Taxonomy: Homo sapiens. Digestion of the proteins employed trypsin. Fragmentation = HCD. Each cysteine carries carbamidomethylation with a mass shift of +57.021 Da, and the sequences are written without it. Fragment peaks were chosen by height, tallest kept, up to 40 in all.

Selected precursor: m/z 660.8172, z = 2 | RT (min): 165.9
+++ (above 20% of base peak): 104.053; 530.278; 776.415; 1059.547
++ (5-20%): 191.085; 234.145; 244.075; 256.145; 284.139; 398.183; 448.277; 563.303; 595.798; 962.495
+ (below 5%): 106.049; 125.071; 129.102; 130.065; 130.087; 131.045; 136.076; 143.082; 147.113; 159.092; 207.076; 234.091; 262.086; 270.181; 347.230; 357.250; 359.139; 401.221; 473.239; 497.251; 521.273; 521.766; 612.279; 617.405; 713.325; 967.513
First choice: (carb)-SMPWNVDTLSK
P(correct): 0.99
PTMs: carbamylation on the N-terminus
Elemental formula: C57H89N15O19S
Calculated monoisotopic mass: 1319.6180 Da
Precursor error: +1.4 ppm
Intensity explained: 92%
Protein match: Hsp90 co-chaperone Cdc37 (CDC37, Q16543)
Location: 111-121
Organism: Homo sapiens
Neutral mass: 1319.620 Da
Explained peaks:
147.113,y1
234.145,y2
347.230,y3
448.277,y4
563.303,y5
776.415,y7
962.495,y8
1059.547,y9
530.278,y9(2+)
595.798,y10(2+)
131.045,b1
262.086,b2
359.139,b3
129.102,y1-H2O
130.087,y1-NH3
473.239,y8-NH3(2+)
521.273,y9-H2O(2+)
521.766,y9-NH3(2+)
244.075,b2-H2O
234.091,a2
256.145,int. PW-CO
284.139,int. PW
398.183,int. PWN
497.251,int. PWNV
612.279,int. PWNVD
713.325,int. PWNVDT
104.053,imm M
159.092,imm W